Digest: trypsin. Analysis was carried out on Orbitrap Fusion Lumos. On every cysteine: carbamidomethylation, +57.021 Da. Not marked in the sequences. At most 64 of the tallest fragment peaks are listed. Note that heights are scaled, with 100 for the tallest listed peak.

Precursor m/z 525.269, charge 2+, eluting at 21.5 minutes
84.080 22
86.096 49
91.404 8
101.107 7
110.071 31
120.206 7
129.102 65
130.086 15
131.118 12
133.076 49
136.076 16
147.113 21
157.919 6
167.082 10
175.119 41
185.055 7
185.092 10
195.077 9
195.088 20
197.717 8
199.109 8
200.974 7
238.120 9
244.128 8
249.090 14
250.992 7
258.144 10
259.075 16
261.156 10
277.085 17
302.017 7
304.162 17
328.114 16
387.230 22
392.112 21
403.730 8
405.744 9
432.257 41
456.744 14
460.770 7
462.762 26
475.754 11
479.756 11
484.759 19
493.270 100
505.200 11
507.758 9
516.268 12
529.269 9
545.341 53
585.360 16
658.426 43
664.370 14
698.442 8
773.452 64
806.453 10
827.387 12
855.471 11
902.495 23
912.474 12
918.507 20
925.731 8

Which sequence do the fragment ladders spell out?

The precursor at m/z 525.269 with charge 2+ has a neutral mass of 1048.523 Da.

y ions, from the C-terminus, starting at water plus a proton (19.018):
y1 175.119: +156.101 = R
y2 304.162: +129.043 = E
y3 432.257: +128.095 = K
y4 545.341: +113.084 = L/I
y5 658.426: +113.085 = L/I
y6 773.452: +115.026 = D
y7 902.495: +129.043 = E
From: last y ion; to: whole peptide (MH+); difference: 147.04 = M(+15.99)

b series, reading in from the N-terminus, initial value a proton (1.007):
b2 277.085: +276.078 = a gap that may be E + M(+15.99) (this step gives no order)
b3 392.112: +115.027 = D
b4 505.200: +113.088 = L/I

The matched peptide reads M[Oxidation]EDLIKER and has a calculated mass of 1048.522 Da. Note that the steps do not separate L from I.

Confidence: almost certain, 99%
Annotation:
84.080 → immonium K-NH3
86.096 → immonium L/I
101.107 → immonium K
175.119 → y1
249.090 → a2
259.075 → b2-H2O
277.085 → b2
304.162 → y2
328.114 → b3-CH4SO
387.230 → y6++
392.112 → b3
432.257 → y3
493.270 → precursor-CH4SO++
505.200 → b4
516.268 → precursor-H2O++
545.341 → y4
658.426 → y5
773.452 → y6
902.495 → y7